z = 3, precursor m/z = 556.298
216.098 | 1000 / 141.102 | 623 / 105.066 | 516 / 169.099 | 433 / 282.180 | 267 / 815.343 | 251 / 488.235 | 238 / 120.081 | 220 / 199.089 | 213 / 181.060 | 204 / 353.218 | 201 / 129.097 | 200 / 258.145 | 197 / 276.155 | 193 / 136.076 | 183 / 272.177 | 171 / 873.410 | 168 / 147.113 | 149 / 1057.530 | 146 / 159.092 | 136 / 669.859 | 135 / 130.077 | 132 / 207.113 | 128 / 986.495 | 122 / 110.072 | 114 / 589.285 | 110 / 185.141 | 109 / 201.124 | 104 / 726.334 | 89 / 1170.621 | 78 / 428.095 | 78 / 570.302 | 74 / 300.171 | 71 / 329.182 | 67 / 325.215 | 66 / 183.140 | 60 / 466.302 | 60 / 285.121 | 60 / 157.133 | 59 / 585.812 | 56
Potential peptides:
#1 SQLPALAIFHTPDEK (99%)
Chemical formula: C76H119N19O23; Bonds covered: 10 of 14; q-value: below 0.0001; Precursor neutral mass: 1665.872 Da
Explained peaks:
110.072  H immonium
120.081  F immonium
147.113  y(1)
216.098  b(2)
258.145  y(2)-H2O
276.155  y(2)
282.180  int LPA
329.182  b(3)
353.218  int PALA
466.302  int PALAI
488.235  y(4)
585.812  y(10)++
589.285  y(5)
669.859  y(12)++
873.410  y(7)
986.495  y(8)
1057.530  y(9)
1170.621  y(10)

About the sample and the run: The sample comes from Gallus gallus. Recorded for this sample: strain: specific-pathogen-free White Leghorn; material: spleen; time: 4 days post-infection. The digesting enzyme was trypsin. Instrument = Q Exactive.